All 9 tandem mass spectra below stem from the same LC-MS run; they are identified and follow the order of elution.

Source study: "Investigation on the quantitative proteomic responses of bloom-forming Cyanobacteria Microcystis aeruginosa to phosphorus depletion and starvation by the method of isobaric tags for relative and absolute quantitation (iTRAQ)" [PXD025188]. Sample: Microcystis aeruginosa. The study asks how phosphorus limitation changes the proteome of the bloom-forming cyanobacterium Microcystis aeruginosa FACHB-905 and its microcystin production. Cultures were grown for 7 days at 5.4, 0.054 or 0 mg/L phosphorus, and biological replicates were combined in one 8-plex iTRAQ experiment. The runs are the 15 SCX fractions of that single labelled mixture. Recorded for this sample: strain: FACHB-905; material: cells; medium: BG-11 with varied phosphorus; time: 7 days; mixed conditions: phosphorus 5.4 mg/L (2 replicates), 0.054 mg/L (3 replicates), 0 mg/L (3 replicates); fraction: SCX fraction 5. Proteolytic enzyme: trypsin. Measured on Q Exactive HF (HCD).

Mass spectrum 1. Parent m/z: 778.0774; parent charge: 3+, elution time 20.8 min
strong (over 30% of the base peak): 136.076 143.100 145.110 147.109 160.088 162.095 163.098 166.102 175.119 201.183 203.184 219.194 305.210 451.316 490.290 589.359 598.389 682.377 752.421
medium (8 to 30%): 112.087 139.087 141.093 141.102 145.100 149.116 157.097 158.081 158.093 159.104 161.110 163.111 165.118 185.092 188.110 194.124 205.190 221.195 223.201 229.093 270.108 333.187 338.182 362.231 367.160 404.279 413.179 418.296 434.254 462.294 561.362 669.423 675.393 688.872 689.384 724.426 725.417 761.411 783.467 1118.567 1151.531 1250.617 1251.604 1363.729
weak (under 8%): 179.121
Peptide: (itraq8)-GQVYPTGEPSNNNAFK(itraq8) via the M+1 peak
Confidence: strong
Identified fragments: 589.36 = b3, 752.42 = b4, 490.29 = b2, 451.32 = y1, 136.08 = imm(Y), 598.39 = y2, 305.21 = intact tag, 724.43 = a4, 561.36 = a3, 669.42 = y3, 362.23 = b1, 1118.57 = b8-18, 462.29 = a2, 783.47 = y4, 413.18 = internal PSNN

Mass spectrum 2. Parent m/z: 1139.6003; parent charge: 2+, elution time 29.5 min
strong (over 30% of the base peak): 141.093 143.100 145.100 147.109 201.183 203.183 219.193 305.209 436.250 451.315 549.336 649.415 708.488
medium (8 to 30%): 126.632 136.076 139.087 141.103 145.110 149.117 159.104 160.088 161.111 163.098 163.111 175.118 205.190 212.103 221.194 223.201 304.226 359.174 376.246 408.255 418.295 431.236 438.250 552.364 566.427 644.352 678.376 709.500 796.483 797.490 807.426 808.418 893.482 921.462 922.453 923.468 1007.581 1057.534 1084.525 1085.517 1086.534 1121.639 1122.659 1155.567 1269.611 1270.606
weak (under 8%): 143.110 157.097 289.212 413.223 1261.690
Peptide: (itraq8)-MLEENYANPNFPTK(itraq8) via the M+2 peak
Confidence: very strong
Identified fragments: 436.25 = b1, 649.42 = y3, 451.32 = y1, 549.34 = b2, 678.38 = b3, 921.46 = b5, 1270.61 = b8+i, 1007.58 = y6, 408.26 = a1, 807.43 = b4, 136.08 = imm(Y), 1155.57 = b7, 1269.61 = b8, 797.49 = y4+i, 1084.53 = b6, 1121.64 = y7, 796.48 = y4, 552.36 = y2

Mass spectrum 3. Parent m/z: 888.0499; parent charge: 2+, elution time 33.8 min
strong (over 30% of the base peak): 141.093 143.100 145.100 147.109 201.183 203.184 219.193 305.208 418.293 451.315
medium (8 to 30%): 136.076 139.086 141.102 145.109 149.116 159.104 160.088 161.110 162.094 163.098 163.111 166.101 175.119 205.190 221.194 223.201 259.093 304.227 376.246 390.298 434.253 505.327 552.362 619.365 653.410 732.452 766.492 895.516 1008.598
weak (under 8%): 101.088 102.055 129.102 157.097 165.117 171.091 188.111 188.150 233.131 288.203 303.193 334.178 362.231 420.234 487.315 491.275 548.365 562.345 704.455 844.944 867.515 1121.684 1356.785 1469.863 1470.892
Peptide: (itraq8)-ISGGLYIITTK(itraq8) via the M+1 peak
Confidence: very strong
Identified fragments: 418.29 = b1, 451.32 = y1, 305.21 = intact tag, 895.52 = b6, 732.45 = b5, 136.08 = imm(Y), 653.41 = y3, 1008.60 = b7, 766.49 = y4, 390.30 = a1, 619.37 = b4, 505.33 = b2, 552.36 = y2, 487.32 = b2-18, 1121.68 = b8, 704.46 = a5, 867.52 = a6, 1356.79 = y10, 562.35 = b3

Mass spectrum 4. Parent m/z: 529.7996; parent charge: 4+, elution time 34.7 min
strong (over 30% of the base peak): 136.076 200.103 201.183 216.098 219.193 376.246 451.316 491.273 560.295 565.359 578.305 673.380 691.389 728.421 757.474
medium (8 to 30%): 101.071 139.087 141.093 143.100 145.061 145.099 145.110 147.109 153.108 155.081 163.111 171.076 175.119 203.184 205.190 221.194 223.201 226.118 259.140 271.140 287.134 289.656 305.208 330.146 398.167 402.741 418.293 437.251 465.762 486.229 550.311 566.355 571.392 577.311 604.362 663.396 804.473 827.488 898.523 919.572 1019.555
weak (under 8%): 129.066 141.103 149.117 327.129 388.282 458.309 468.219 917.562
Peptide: (itraq8)-AN(deam)SLISGAAQAVYNK(itraq8)
Confidence: very strong
Identified fragments: 136.08 = imm(Y), 578.31 = b3, 691.39 = b4, 491.27 = b2, 451.32 = y1, 728.42 = y3, 200.10 = internal AQ, 560.30 = b3-18, 565.36 = y2, 216.10 = internal SGA, 376.25 = b1, 673.38 = b4-18, 305.21 = intact tag, 663.40 = a4, 271.14 = internal AAQ, 287.13 = internal SGAA, 101.07 = imm(Q), 145.06 = internal SG, 827.49 = y4, 898.52 = y5, 804.47 = b5, 550.31 = a3, 1019.56 = b8, 129.07 = internal GA

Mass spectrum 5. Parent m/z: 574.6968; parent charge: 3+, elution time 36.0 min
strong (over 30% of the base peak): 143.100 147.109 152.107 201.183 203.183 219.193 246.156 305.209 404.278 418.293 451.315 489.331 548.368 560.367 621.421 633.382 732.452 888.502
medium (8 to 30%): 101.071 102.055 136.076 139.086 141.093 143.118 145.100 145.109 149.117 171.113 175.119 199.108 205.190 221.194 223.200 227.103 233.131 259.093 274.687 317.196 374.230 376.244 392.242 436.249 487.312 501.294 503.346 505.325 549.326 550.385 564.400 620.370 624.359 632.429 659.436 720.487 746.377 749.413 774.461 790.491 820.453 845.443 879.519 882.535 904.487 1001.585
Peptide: (itraq8)-LAAVDNIVAVK(itraq8) via the M+1 peak
Confidence: very strong
Identified fragments: 451.32 = y1, 560.37 = b3, 888.50 = b6, 418.29 = b1, 305.21 = intact tag, 621.42 = y3, 489.33 = b2, 550.39 = y2, 774.46 = b5, 659.44 = b4, 720.49 = y4, 1001.59 = b7

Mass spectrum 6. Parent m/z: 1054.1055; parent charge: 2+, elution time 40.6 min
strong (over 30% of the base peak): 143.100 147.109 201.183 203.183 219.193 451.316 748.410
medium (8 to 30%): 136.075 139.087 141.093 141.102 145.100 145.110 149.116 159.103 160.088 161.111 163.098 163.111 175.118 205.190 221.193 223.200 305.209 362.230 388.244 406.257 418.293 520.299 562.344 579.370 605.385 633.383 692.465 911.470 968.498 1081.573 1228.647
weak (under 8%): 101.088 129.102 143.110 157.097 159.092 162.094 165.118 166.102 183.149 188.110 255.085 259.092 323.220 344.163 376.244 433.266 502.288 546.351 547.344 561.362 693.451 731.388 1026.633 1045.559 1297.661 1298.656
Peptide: (itraq8)-TNLDYGIFSVIQK(itraq8) via the M+1 peak
Confidence: very strong
Identified fragments: 451.32 = y1, 748.41 = b4, 520.30 = b2, 305.21 = intact tag, 968.50 = b6, 1081.57 = b7, 692.47 = y3, 136.08 = imm(Y), 406.26 = b1, 562.34 = y2-17, 579.37 = y2, 911.47 = b5, 633.38 = b3, 605.39 = a3, 1228.65 = b8, 731.39 = b4-17, 1298.66 = b9-17, 561.36 = y2-18, 1297.66 = b9-18, 502.29 = b2-18

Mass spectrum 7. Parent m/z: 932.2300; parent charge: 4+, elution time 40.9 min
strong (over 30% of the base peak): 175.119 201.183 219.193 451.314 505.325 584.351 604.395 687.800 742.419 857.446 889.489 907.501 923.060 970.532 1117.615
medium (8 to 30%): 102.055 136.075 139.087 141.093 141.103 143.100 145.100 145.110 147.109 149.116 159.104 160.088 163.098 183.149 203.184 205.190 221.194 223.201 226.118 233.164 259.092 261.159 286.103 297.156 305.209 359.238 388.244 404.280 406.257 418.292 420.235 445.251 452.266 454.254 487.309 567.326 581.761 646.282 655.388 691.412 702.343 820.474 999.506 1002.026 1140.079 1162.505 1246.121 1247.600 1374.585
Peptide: (itraq8)-TVVSESPIPPYRDGAEFEETVFLDSAPQAIR via the M+1 peak
Confidence: very strong
Identified fragments: 584.35 = y5, 857.45 = y8, 742.42 = y7, 175.12 = y1, 889.49 = b6-18, 604.40 = b3, 970.53 = y9, 907.50 = b6, 505.33 = b2, 655.39 = y6, 406.26 = b1, 233.16 = internal FL-28, 297.16 = internal APQ, 259.09 = internal EE, 820.47 = b5, 226.12 = internal PQ, 1246.12 = b20-18^2, 1002.03 = b16^2, 102.06 = imm(E), 1140.08 = b18^2, 567.33 = y5-17, 261.16 = internal FL, 136.08 = imm(Y), 1247.60 = y22-17^2, 359.24 = y3

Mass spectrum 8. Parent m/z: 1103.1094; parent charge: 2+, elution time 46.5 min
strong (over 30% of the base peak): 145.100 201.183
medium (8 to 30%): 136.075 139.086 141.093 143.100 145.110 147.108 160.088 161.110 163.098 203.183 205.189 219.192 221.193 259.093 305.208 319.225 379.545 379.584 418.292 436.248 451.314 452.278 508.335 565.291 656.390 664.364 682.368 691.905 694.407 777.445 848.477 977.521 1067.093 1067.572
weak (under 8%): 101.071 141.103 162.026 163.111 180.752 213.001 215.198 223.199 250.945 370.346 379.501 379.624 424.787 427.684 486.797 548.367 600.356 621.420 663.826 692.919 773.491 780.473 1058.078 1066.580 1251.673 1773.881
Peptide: (itraq8)-MEVIAEIYQSDIGK(itraq8) via the M+1 peak
Confidence: very strong
Identified fragments: 451.31 = y1, 664.36 = b3, 565.29 = b2, 777.45 = b4, 305.21 = intact tag, 436.25 = b1, 977.52 = b6, 508.34 = y2, 848.48 = b5, 136.08 = imm(Y), 101.07 = imm(Q), 621.42 = y3

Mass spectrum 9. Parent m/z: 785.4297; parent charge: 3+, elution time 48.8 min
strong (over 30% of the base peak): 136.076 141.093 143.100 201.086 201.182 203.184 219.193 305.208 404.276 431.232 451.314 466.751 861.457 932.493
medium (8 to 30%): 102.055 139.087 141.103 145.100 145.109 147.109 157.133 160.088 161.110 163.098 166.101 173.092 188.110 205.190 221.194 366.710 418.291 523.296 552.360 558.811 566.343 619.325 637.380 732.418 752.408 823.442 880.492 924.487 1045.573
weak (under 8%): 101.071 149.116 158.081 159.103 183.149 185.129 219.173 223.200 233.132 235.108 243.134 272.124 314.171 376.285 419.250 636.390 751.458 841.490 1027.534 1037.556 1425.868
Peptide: (itraq8)-NEALEAIAEALTAN(deam)ADK(itraq8) via the M+1 peak
Confidence: strong
Identified fragments: 451.31 = y1, 932.49 = b6, 861.46 = b5, 619.33 = b3, 102.06 = imm(E), 732.42 = b4, 637.38 = y3, 1045.57 = b7, 752.41 = y4, 823.44 = y5, 924.49 = y6, 566.34 = y2, 314.17 = internal EAL, 419.25 = b1, 272.12 = internal AEA, 1037.56 = y7